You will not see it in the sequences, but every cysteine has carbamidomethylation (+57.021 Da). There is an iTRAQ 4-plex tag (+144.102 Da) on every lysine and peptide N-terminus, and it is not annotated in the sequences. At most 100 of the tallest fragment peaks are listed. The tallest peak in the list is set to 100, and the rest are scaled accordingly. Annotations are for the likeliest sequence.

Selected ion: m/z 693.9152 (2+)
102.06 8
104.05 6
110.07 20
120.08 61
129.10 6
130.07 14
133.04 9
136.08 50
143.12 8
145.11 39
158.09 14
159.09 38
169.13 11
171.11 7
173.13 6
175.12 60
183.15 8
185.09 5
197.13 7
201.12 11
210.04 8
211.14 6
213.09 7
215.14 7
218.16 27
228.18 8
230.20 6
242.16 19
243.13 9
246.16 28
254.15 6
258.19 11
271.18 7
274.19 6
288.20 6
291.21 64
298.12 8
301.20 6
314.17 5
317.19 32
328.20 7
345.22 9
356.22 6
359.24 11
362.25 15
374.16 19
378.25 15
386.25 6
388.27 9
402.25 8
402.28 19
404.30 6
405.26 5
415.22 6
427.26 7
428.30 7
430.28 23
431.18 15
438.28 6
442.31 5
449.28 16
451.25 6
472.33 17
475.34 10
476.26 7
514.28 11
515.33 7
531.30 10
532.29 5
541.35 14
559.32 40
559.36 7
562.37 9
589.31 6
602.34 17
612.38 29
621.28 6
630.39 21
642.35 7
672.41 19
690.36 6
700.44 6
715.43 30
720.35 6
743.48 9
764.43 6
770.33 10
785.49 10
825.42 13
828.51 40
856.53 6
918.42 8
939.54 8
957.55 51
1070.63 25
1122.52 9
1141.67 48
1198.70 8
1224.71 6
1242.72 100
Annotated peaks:
m/z 175.12: y1+ +R
m/z 288.20: y2+ +L
m/z 345.22: y3+ +G
m/z 531.30: y4+ +W
m/z 602.34: y5+ +A
m/z 715.43: y6+ +L
m/z 828.51: y7+ +I
m/z 957.55: y8+ +E
m/z 1070.63: y9+ +I
m/z 1141.67: y10+ +A
m/z 246.16: b1+ +T
m/z 317.19: b2+ +A
m/z 430.28: b3+ +I
m/z 559.32: b4+ +E
m/z 672.41: b5+ +I
m/z 785.49: b6+ +L
m/z 856.53: b7+ +A
m/z 158.09: y1-NH3+
m/z 271.18: y2-NH3+
m/z 328.20: y3-NH3+
m/z 514.28: y4-NH3+
m/z 939.54: y8-H2O+
m/z 218.16: a1+
m/z 402.28: a3+
m/z 314.17: internal AIE
m/z 356.22: internal IEI
m/z 427.26: internal AIEI
m/z 102.06: E immonium
m/z 159.09: W immonium
m/z 145.11: whole tag
Assignment: TAIEILAWGLR - confident, 99%
Modified residues: only the fixed ones
Elemental formula: C62[13C]3H107N16[15N]O16
Monoisotopic mass: 1385.8153 Da
Explained intensity: 42%
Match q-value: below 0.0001
Residues the ladder does not order: none

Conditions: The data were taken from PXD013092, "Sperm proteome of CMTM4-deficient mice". The biological source of the sample is Mus musculus. Sample details: material: sperm; itraq mix: Cmtm4 knockout and wild type. The protein sample was treated with trypsin for digestion. Data acquired on Q Exactive.